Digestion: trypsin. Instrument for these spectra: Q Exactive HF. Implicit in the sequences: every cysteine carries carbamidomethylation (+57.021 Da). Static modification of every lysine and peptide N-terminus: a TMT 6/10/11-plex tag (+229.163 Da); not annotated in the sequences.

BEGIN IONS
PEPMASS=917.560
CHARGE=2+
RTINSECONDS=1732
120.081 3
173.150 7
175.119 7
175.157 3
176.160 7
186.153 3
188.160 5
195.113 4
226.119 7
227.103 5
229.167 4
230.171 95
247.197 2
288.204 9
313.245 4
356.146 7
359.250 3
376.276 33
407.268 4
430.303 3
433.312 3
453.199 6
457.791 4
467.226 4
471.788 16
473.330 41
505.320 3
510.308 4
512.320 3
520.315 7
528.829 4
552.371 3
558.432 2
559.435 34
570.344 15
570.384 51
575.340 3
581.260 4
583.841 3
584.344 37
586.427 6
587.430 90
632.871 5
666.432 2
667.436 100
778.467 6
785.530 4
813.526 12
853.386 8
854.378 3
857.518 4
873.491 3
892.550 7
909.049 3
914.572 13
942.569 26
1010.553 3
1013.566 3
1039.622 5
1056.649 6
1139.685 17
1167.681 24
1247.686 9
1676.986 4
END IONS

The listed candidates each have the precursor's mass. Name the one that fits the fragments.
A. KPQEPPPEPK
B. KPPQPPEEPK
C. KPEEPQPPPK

C; KPEEPQPPPK. Series b and y, matched ions: 4 for A, 4 for B and 14 for C.

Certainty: very strong, 99%
Annotation: 195.113 (int. PP); 226.119 (int. PQ); 227.103 (int. PE); 230.171 (tag ion); 356.146 (int. PEE); 359.250 (y1-NH3); 376.276 (y1); 453.199 (int. PEEP); 473.330 (y2); 520.315 (b5++); 552.371 (y3-H2O); 559.435 (a1); 570.384 (y3); 575.340 (b6-H2O++); 581.260 (int. PEEPQ); 584.344 (b6++); 587.430 (b1); 632.871 (b7++); 667.436 (y4); 778.467 (y5-NH3); 785.530 (a3); 813.526 (b3); 892.550 (y6); 909.049 (parent-NH3++); 914.572 (a4); 942.569 (b4); 1039.622 (b5); 1139.685 (a6); 1167.681 (b6); 1247.686 (y9)